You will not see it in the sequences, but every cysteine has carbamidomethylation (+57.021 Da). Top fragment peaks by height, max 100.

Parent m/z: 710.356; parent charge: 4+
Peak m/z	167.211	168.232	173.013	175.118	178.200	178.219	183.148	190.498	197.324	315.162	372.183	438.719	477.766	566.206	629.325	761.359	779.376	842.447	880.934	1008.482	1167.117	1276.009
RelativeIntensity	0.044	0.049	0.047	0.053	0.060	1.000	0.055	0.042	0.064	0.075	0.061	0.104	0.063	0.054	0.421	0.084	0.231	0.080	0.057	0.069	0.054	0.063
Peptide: EK(gg)PYFPIPEEYTFIQNVPLEDR
Certainty: 90%
Monoisotopic mass: 2837.3912 Da
Matched intensity: 39%
Order not shown by the fragments: E1-K2, P3-F5, I7-Q15, N16-V17, P18-D21
Identified fragments: 175.118 [y1], 629.325 [y5], 315.162 [y5++], 842.447 [y7], 372.183 [b2], 779.376 [b5], 438.719 [b6++], 761.359 [b5-H2O]

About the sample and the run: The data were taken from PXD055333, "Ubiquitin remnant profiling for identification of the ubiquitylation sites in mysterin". Sample species: Homo sapiens. Sample details: strain: HEK293T; material: cells; genotype: mysterin ATPase mutant (K2426A/K2775A) overexpression; extract: K-ε-GG ubiquitin remnant peptide enrichment. Enzyme used for proteolysis: trypsin. Instrument = Orbitrap Fusion Lumos; fragmentation = HCD.